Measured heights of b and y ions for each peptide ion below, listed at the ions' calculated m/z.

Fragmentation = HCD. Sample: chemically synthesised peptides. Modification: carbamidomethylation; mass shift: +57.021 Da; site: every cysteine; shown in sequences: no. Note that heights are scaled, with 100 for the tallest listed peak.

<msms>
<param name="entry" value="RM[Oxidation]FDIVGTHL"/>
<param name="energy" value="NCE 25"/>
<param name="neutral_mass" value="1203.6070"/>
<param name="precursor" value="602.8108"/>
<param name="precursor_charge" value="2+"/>
<mz>132.1019 269.1608 370.2085 427.2299 526.2984 537.2635 566.2391 639.3824 679.3232 778.3916 835.4131 936.4608</mz>
<rel>5.0 46.0 10.0 17.0 7.0 100.0 17.0 13.0 9.0 16.0 10.0 61.0</rel>
<annotation>"y(1)" "y(2)" "y(3)" "y(4)" "y(5)" "b(9)++" "b(4)" "y(6)" "b(5)" "b(6)" "b(7)" "b(8)"</annotation>
</msms>

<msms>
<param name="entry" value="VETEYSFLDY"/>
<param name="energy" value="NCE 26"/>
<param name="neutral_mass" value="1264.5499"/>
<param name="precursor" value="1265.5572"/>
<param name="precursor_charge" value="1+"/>
<mz>229.1183 297.1081 330.1660 410.1922 459.2086 557.2606 622.2719 644.2926 709.3039 807.3560 856.3723 969.4564 1037.4462 1084.4833</mz>
<rel>21.1 9.5 12.6 14.7 52.6 23.2 70.5 25.3 51.6 42.1 100.0 86.3 14.7 93.7</rel>
<annotation>"b(2)" "y(2)" "b(3)" "y(3)" "b(4)" "y(4)" "b(5)" "y(5)" "b(6)" "y(6)" "b(7)" "b(8)" "y(8)" "b(9)"</annotation>
</msms>

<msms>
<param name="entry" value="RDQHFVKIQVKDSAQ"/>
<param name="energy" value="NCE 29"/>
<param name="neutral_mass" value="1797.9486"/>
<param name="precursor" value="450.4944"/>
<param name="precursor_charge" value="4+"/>
<mz>147.0764 218.1135 269.1300 272.1353 342.1944 342.6642 392.1985 400.1939 456.2459 460.6017 467.2613 498.9440 508.7904 509.9474 512.7880 527.9547 537.2528 548.2675 551.6337 558.3246 576.8173 626.3515 631.8588 647.3359 684.3212 690.3989 700.3882 747.9124 775.3945 783.3896 791.4285 888.4785 911.4846 1024.5687</mz>
<rel>100.0 6.2 36.1 85.5 1.0 42.3 21.7 33.0 16.5 12.4 6.2 32.0 6.2 3.1 12.4 26.8 45.4 7.2 41.2 11.3 16.5 24.7 11.3 9.3 8.2 9.3 1.0 7.2 4.1 16.5 1.0 3.1 2.1 2.1</rel>
<annotation>"y(1)" "y(2)" "b(4)++" "b(2)" "b(8)+++" "b(5)++" "b(6)++" "b(3)" "b(7)++" "b(11)+++" "y(12)+++" "b(12)+++" "y(9)++" "y(13)+++" "b(8)++" "b(13)+++" "b(4)" "y(5)" "b(14)+++" "y(10)++" "b(9)++" "b(10)++" "y(11)++" "y(6)" "b(5)" "b(11)++" "y(12)++" "b(12)++" "y(7)" "b(6)" "b(13)++" "y(8)" "b(7)" "b(8)"</annotation>
</msms>

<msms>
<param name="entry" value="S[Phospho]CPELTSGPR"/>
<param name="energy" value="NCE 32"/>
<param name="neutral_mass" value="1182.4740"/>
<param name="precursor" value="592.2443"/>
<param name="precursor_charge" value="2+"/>
<mz>175.1190 272.1717 328.0363 329.1932 416.2252 428.7298 508.7451 517.2729 630.3569 759.3995 856.4523 1016.4830</mz>
<rel>4.0 2.0 4.0 7.0 10.0 46.0 3.0 26.0 27.0 39.0 100.0 1.0</rel>
<annotation>"y(1)" "y(2)" "b(2)" "y(3)" "y(4)" "y(8)++" "y(9)++" "y(5)" "y(6)" "y(7)" "y(8)" "y(9)"</annotation>
</msms>

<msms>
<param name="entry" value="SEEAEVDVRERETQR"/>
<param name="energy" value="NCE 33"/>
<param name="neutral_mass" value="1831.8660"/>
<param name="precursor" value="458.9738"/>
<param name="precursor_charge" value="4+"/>
<mz>175.1190 217.0819 303.1775 345.1881 346.1245 358.5319 396.8742 404.2252 409.7094 429.8970 472.9112 496.5902 533.2678 537.2941 539.6044 582.6186 594.8076 644.3419 708.8631 744.3817</mz>
<rel>12.0 31.0 1.0 6.0 3.0 76.0 5.0 4.0 4.0 17.0 14.0 61.0 3.0 15.0 100.0 14.0 7.0 6.0 5.0 5.0</rel>
<annotation>"y(1)" "b(2)" "y(2)" "y(5)++" "b(3)" "y(8)+++" "y(9)+++" "y(3)" "y(6)++" "y(10)+++" "y(11)+++" "y(12)+++" "y(4)" "y(8)++" "y(13)+++" "y(14)+++" "y(9)++" "y(10)++" "y(11)++" "y(12)++"</annotation>
</msms>

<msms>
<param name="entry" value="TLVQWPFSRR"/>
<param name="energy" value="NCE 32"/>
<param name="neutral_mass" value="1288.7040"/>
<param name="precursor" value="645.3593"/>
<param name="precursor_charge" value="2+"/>
<mz>175.1190 215.1390 314.2074 424.7299 442.2660 488.7592 538.2934 628.3453 662.3733 848.4526 959.4985 976.5112</mz>
<rel>66.7 100.0 33.3 16.7 16.7 16.7 33.3 16.7 66.7 16.7 33.3 16.7</rel>
<annotation>"y(1)" "b(2)" "b(3)" "y(6)++" "b(4)" "y(7)++" "y(8)++" "b(5)" "y(5)" "y(6)" "b(8)" "y(7)"</annotation>
</msms>

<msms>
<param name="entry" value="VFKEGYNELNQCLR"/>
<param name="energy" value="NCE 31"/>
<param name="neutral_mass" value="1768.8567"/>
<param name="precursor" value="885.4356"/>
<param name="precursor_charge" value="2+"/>
<mz>175.1190 247.1441 288.2030 375.2391 448.2337 504.2816 561.3031 576.2922 690.3351 698.3197 724.3665 762.3672 803.4193 835.9014 838.4094 932.4619 967.4520 1046.5048 1080.5360 1194.5790 1209.5681 1266.5896 1322.6376 1395.6321 1523.7271</mz>
<rel>18.0 18.0 7.0 10.0 17.0 41.0 8.0 14.0 34.0 1.0 9.0 100.0 33.0 32.0 4.0 23.0 4.0 46.0 3.0 2.0 21.0 83.0 1.0 70.0 13.0</rel>
<annotation>"y(1)" "b(2)" "y(2)" "b(3)" "y(3)" "b(4)" "b(5)" "y(4)" "y(5)" "y(11)++" "b(6)" "y(12)++" "y(6)" "y(13)++" "b(7)" "y(7)" "b(8)" "y(8)" "b(9)" "b(10)" "y(9)" "y(10)" "b(11)" "y(11)" "y(12)"</annotation>
</msms>

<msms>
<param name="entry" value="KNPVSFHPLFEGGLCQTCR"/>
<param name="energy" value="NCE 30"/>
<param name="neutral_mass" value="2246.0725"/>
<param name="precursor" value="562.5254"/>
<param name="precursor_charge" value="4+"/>
<mz>175.1190 218.6023 243.1452 335.1496 362.6469 405.7165 419.1889 432.8960 436.1973 439.2664 451.9032 454.2429 510.7849 564.2559 584.3191 648.8404 673.3668 677.3511 705.8619 706.9998 724.2865 762.4039 810.4257 837.3705 842.4193 1020.5625</mz>
<rel>12.0 1.0 9.0 15.0 24.0 4.0 2.0 2.0 51.0 2.0 1.0 2.0 10.0 81.0 16.0 11.0 2.0 12.0 100.0 1.0 71.0 23.0 14.0 2.0 2.0 2.0</rel>
<annotation>"y(1)" "y(3)++" "b(2)" "y(2)" "y(5)++" "b(7)++" "y(6)++" "b(11)+++" "y(3)" "b(4)" "b(12)+++" "b(8)++" "b(9)++" "y(4)" "b(10)++" "b(11)++" "b(6)" "b(12)++" "b(13)++" "y(18)+++" "y(5)" "b(14)++" "b(7)" "y(6)" "b(15)++" "b(9)"</annotation>
</msms>

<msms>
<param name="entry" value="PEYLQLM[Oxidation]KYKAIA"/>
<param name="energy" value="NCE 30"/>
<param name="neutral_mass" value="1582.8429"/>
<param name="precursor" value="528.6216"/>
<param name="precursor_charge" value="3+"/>
<mz>203.1390 227.1026 274.1761 347.2183 390.1660 402.2711 420.7360 477.2781 503.2500 541.3074 565.3344 591.7968 597.8494 631.3086 655.8443 679.3810 691.3629 693.4294 743.9023 744.3926 747.9049 840.4648 891.4280 953.5488 1019.5230 1081.6074 1182.5863</mz>
<rel>37.0 100.0 4.0 5.0 45.0 10.0 9.0 9.0 29.0 9.0 17.0 5.0 16.0 42.0 20.0 50.0 45.0 24.0 35.0 42.0 6.0 13.0 3.0 7.0 2.0 3.0 2.0</rel>
<annotation>"y(2)" "b(2)" "y(3)" "y(6)++" "b(3)" "y(4)" "y(7)++" "y(8)++" "b(4)" "y(9)++" "y(5)" "b(9)++" "y(10)++" "b(5)" "b(10)++" "y(11)++" "b(11)++" "y(6)" "y(12)++" "b(6)" "b(12)++" "y(7)" "b(7)" "y(8)" "b(8)" "y(9)" "b(9)"</annotation>
</msms>

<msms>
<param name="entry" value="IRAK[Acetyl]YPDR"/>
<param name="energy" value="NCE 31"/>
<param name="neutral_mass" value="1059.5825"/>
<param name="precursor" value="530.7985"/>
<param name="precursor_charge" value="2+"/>
<mz>175.1190 270.1924 387.1987 474.2565 511.3351 550.2620 674.3984 720.3675 791.4046 886.4781</mz>
<rel>100.0 6.0 11.0 8.0 9.0 12.0 33.0 11.0 46.0 94.0</rel>
<annotation>"y(1)" "b(2)" "y(3)" "y(7)++" "b(4)" "y(4)" "b(5)" "y(5)" "y(6)" "b(7)"</annotation>
</msms>

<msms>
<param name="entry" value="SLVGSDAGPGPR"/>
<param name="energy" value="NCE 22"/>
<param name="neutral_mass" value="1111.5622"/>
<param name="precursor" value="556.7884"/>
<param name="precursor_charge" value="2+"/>
<mz>201.1234 272.1717 300.1918 357.2133 407.1961 426.2459 444.2453 456.7303 483.2674 513.2723 554.3045 559.2722 630.3093 669.3315 687.3308 756.3635 813.3849 912.4534</mz>
<rel>59.0 1.0 30.0 6.0 1.0 8.0 3.0 100.0 14.0 3.0 9.0 3.0 3.0 10.0 2.0 11.0 63.0 30.0</rel>
<annotation>"b(2)" "y(2)" "b(3)" "b(4)" "y(9)++" "y(4)" "b(5)" "y(10)++" "y(5)" "y(11)++" "y(6)" "b(6)" "b(7)" "y(7)" "b(8)" "y(8)" "y(9)" "y(10)"</annotation>
</msms>

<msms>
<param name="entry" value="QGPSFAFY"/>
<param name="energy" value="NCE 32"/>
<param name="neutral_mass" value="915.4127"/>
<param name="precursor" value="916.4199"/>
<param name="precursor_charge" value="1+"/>
<mz>283.1401 329.1496 517.2405 588.2776 731.3399 735.3461</mz>
<rel>100.0 40.0 26.7 33.3 50.0 50.0</rel>
<annotation>"b(3)" "y(2)" "b(5)" "b(6)" "y(6)" "b(7)"</annotation>
</msms>

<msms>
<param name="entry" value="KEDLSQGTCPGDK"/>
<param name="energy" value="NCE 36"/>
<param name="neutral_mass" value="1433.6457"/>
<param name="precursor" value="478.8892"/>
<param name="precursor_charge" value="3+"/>
<mz>147.1128 208.6106 258.1448 262.1397 319.1612 373.1718 416.2140 486.2558 573.2878 576.2446 677.2923 701.3464 734.3138 758.3679</mz>
<rel>13.0 4.0 7.0 10.0 16.0 15.0 100.0 17.0 11.0 19.0 6.0 2.0 23.0 2.0</rel>
<annotation>"y(1)" "y(4)++" "b(2)" "y(2)" "y(3)" "b(3)" "y(4)" "b(4)" "b(5)" "y(5)" "y(6)" "b(6)" "y(7)" "b(7)"</annotation>
</msms>